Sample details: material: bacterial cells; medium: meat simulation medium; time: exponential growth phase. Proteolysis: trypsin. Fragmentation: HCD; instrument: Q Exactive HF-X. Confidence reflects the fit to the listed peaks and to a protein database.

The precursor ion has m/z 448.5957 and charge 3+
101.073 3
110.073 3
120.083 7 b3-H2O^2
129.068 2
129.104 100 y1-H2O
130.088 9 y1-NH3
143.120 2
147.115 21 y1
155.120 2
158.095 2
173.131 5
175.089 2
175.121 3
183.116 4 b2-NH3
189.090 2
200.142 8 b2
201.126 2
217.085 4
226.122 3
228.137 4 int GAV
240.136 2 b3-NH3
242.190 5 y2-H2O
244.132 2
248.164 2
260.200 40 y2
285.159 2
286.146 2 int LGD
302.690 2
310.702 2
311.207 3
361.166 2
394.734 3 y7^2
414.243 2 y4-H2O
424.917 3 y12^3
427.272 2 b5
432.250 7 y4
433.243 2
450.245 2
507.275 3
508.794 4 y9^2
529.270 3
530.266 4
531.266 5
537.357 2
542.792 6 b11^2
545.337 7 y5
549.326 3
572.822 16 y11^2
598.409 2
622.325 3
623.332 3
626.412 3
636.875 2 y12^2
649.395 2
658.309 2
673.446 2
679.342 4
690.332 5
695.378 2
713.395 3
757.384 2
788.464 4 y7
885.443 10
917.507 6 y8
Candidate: AKGAVEDKLGDIK (confidence 99%)
Molecular formula: C58H102N16O20
Monoisotopic mass: 1342.7456 Da
Error: +14.6 ppm
Backbone bonds with an ion: 9 of 12
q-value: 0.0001
Protein match: CsbD family protein (CKN69_00095, A0A2R7ZWJ2)
Neutral mass: 1342.765 Da
Order taken from the database: G3-A4, D7-K8, G10-D11